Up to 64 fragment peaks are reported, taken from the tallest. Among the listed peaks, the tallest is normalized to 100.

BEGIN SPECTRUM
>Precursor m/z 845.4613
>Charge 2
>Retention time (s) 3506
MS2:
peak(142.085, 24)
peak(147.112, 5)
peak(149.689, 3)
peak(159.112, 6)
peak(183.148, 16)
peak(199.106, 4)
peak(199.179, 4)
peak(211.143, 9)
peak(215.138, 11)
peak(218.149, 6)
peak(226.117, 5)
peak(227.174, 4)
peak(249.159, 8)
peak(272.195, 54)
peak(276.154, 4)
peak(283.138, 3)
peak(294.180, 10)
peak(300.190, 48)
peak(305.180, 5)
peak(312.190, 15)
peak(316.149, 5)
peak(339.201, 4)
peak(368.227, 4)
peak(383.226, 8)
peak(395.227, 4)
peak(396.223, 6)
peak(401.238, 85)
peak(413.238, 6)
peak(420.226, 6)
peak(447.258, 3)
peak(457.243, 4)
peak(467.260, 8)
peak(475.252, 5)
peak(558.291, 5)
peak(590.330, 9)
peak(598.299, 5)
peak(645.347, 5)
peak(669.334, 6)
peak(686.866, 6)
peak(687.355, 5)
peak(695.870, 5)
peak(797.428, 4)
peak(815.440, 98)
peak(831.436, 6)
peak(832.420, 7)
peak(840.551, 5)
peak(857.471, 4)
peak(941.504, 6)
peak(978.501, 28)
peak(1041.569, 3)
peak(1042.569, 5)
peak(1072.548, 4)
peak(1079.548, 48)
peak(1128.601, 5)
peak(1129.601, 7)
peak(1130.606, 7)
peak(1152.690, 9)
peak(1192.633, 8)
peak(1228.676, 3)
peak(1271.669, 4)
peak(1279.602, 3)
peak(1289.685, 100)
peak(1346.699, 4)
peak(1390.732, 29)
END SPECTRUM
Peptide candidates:
#1 K(cm)LTPITYPQGLAMAK - 0.70
#2 something else - 0.30
Peak assignments:
- 147.112: y1
- 218.149: y2
- 420.226: y4
- 590.330: y6
- 815.440: y8
- 978.501: y9
- 1079.548: y10
- 1192.633: y11
- 1289.685: y12
- 645.347: y12 2+
- 1390.732: y13
- 695.870: y13 2+
- 300.190: b2
- 401.238: b3
- 1271.669: y12-H2O
- 686.866: y13-H2O 2+
- 687.355: y13-NH3 2+
- 383.226: b3-H2O
- 857.471: b7-H2O
- 159.112: a1
- 272.195: a2
- 183.148: internal-PI-CO
- 199.106: internal-TP
- 211.143: internal-PI
- 215.138: internal-LT
- 226.117: internal-PQ
- 283.138: internal-PQG
- 294.180: internal-LTP-H2O
- 312.190: internal-LTP
- 396.223: internal-PQGL
- 413.238: internal-TPIT
- 467.260: internal-PQGLA
- 475.252: internal-PITY
- 598.299: internal-PQGLAM

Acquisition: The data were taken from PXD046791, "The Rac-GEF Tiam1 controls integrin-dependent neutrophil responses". Organism: Mus musculus. The sample: material: neutrophils; treatment: fMLP; bait GST-Rac1-G15A; extract: GST-Rac1-G15A pull-down, high-pH reversed-phase fractions. Digestion: trypsin. Note that the data were acquired on Orbitrap Fusion Lumos with HCD fragmentation.